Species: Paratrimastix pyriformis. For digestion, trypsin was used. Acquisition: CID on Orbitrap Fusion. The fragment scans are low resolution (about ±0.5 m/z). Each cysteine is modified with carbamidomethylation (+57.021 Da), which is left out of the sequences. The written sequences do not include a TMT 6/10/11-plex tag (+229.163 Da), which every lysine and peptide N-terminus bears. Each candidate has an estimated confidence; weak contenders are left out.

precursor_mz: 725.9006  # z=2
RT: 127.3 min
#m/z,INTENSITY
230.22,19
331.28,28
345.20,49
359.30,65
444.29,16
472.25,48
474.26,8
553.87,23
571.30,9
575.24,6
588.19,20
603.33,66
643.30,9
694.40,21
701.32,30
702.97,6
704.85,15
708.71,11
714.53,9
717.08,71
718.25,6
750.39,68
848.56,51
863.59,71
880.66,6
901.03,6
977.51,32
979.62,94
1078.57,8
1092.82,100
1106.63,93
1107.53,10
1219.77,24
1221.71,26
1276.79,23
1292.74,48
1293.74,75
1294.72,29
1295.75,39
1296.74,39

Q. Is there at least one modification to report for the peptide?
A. No, nothing to report.

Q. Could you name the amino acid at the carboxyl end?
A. Residue: arginine (R).

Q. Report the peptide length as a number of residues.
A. The peptide is 10 residues long.

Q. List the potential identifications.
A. EIMFLNELGR (very high)

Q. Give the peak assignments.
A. 331.28 a1+; 345.20 y3+; 359.30 b1+; 444.29 a2+; 472.25 b2+; 474.26 y4+; 571.30 y5-NH3+; 575.24 a3+; 588.19 y5+; 603.33 b3+; 701.32 y6+; 717.08 parent-H2O++; 750.39 b4+; 848.56 y7+; 863.59 b5+; 977.51 b6+; 979.62 y8+; 1078.57 a7+; 1092.82 y9+; 1106.63 b7+; 1107.53 b7+ isotope; 1219.77 b8+; 1276.79 b9+